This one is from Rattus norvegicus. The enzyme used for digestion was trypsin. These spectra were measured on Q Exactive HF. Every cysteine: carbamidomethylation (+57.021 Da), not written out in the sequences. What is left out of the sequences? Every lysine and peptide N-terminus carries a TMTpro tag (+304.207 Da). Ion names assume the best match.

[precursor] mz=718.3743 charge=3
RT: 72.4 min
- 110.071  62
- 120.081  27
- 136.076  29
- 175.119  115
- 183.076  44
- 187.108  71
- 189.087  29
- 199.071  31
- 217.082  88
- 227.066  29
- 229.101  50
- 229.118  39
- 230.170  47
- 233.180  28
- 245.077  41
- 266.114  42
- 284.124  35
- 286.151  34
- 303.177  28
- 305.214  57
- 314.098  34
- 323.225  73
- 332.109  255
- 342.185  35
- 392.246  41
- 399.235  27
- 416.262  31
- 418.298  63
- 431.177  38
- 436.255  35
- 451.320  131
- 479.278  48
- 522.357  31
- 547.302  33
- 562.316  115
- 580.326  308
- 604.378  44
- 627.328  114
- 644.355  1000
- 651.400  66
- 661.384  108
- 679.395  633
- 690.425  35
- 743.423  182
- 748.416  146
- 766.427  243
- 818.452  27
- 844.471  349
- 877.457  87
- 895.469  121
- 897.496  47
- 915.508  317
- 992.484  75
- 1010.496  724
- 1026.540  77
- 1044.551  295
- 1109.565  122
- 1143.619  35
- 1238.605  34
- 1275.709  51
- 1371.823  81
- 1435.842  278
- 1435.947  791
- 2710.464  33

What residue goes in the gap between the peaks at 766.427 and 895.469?
Gap of 129.042 observed, consistent with residue mass 129.043 for glutamate (E).

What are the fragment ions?
175.12 is y1 +R, 303.18 is y2 +Q, 416.26 is y3 +L, 547.30 is y4 +M, 644.36 is y5 +P, 743.42 is y6 +V, 844.47 is y7 +T, 915.51 is y8 +A, 1044.55 is y9 +E, 1143.62 is y10 +V, 392.25 is b1 +S, 479.28 is b2 +S, 580.33 is b3 +T, 679.40 is b4 +V, 766.43 is b5 +S, 895.47 is b6 +E, 1010.50 is b7 +D, 1109.57 is b8 +V, 1238.61 is b9 +E, 286.15 is y2-NH3, 399.24 is y3-NH3, 627.33 is y5-NH3, 897.50 is y8-H2O, 1026.54 is y9-H2O, 562.32 is b3-H2O, 661.38 is b4-H2O, 748.42 is b5-H2O, 877.46 is b6-H2O, 992.48 is b7-H2O, 651.40 is a4, 187.11 is internal VS, 189.09 is internal ST, 199.07 is internal SE-H2O, 217.08 is internal SE, 227.07 is internal ED-H2O, 229.10 is internal PM, 229.12 is internal VE, 245.08 is internal ED, 314.10 is internal SED-H2O, 332.11 is internal SED, 342.19 is internal PML, 431.18 is internal VSED, 305.21 is intact tag

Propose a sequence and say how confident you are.
SSTVSEDVEATVPMLQR (99%)